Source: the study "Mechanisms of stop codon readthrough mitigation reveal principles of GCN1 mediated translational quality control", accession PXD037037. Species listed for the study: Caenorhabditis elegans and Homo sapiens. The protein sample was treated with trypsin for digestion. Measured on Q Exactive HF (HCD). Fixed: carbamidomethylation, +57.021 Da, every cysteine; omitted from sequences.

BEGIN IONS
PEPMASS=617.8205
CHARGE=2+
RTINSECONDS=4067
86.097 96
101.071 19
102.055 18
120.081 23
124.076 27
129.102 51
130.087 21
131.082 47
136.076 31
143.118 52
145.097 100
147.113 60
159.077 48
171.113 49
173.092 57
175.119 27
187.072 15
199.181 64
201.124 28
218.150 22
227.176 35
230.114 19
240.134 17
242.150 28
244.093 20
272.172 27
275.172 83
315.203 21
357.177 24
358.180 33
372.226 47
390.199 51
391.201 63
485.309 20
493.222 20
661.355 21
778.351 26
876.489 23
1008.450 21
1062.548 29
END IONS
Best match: TAGEYEVLGPAK
Estimated probability: 99%
Molecular formula: C55H87N13O19
Calculated mass: 1233.6241 Da
Mass error: +1.9 ppm
Explained intensity: 43%
Cleavages seen: 8 of 11
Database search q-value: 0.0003
Organism: Caenorhabditis elegans
Precursor neutral mass: 1233.626 Da
Fragment assignments:
  86.097 immonium L/I
  102.055 immonium E
  129.102 y(1)-H2O
  130.087 y(1)-NH3
  136.076 immonium Y
  145.097 a(2)
  147.113 y(1)
  173.092 b(2)
  201.124 y(2)-NH3
  218.150 y(2)
  230.114 b(3)
  315.203 y(3)
  372.226 y(4)
  485.309 y(5)
  876.489 y(8)
  1062.548 y(10)